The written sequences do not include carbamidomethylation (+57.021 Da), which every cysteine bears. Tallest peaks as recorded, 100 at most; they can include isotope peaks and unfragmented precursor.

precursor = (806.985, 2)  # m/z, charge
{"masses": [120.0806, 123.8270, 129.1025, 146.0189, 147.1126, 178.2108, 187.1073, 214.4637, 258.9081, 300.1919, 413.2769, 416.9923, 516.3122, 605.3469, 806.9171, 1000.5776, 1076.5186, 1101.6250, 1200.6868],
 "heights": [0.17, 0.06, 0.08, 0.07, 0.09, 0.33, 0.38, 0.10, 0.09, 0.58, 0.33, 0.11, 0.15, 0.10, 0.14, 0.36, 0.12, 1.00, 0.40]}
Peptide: SVILVTGGTGLVGQAIK (probable, 90%)
Modifications: none | Elemental formula: C72H129N19O22 | Share of listed intensity explained: 72% | Cleavages seen: 7 of 16 | Protein match: GDP-L-fucose synthase (LOC113496554, A0A7E5VTE8) | Organism: Trichoplusia ni | Stretches of unproven order: S1-V2, G7-V12, G13-I16
Interpreted peaks: y1-H2O at 129.1025 | y1 at 147.1126 | b2 at 187.1073 | b3 at 300.1919 | b4 at 413.2769 | y5 at 516.3122 | y11 at 1000.5776 | y12 at 1101.6250 | y13 at 1200.6868

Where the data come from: Organisms in this study: Spodoptera frugiperda and Trichoplusia ni. Experimental condition: strain: High Five; material: cells; extract: tryptic peptides, high pH reversed-phase prefractionated; method: MaxQuant Andromeda peak list, HCD FTMS. Protein cleavage by trypsin. The software merged each recognised isotope cluster into one peak at charge 1.